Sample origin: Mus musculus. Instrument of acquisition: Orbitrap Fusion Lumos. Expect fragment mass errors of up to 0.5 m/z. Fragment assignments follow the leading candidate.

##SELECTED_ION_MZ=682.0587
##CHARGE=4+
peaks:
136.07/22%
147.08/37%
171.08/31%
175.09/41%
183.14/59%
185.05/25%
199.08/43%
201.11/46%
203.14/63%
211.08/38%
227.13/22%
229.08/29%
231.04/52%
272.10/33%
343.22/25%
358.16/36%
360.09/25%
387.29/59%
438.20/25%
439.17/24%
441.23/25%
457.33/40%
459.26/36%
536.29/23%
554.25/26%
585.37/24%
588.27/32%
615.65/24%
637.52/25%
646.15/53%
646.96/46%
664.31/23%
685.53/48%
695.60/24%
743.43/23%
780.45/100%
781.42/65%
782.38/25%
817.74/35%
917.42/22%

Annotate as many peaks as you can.
- y1+, 147.08
- a2+, 203.14
- y2-NH3+ or y4++, 229.08
- b2+, 231.04
- y3+, 343.22
- b3+, 360.09
- b4-H2O+, 441.23
- y4+, 457.33
- b4+, 459.26
- b5+, 588.27
- y12++, 685.53
- y7+, 780.45
- y7+ isotope, 781.42
- y8+, 917.42

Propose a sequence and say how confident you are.
1. TEEVEVES[+79.9663]EEDPILEHPPENPVK	99%

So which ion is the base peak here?
The ion y7+ accounts for m/z 780.45: the last 7 residues (PPENPVK), charge 1+.

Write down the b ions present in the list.
b2, b3, b4 and b5.

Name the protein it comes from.
Protein IMPACT (Impact, O55091), residues 130 to 152.